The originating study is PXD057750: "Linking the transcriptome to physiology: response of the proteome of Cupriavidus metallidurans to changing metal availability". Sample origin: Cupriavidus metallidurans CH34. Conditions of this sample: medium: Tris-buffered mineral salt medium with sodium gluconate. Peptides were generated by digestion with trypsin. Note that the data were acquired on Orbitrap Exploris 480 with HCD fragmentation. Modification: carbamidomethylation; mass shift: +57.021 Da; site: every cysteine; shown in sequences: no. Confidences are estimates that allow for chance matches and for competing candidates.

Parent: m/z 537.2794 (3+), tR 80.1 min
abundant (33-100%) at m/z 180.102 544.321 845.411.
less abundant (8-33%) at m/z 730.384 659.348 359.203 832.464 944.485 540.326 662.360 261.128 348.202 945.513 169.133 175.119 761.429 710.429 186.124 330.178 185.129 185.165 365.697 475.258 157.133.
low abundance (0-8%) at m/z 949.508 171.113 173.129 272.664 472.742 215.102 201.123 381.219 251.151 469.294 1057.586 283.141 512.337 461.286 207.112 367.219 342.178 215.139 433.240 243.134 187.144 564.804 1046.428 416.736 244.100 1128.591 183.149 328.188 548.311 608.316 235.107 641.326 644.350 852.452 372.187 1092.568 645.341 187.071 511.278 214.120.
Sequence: VTLEMSPYDLTKGR
Match confidence: 90%
Share of listed intensity explained: 7% | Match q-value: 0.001 | Measured neutral mass: 1608.816 Da | Order not shown by the fragments: V1-T2, L3-S6, Y8-L10, T11-G13
Assignments: 175.119 y1 +R; 461.286 y4 +TKG; 852.452 y7 +YDL; 949.508 y8 +P; 475.258 y8++; 201.123 b2 +VT; 173.129 a2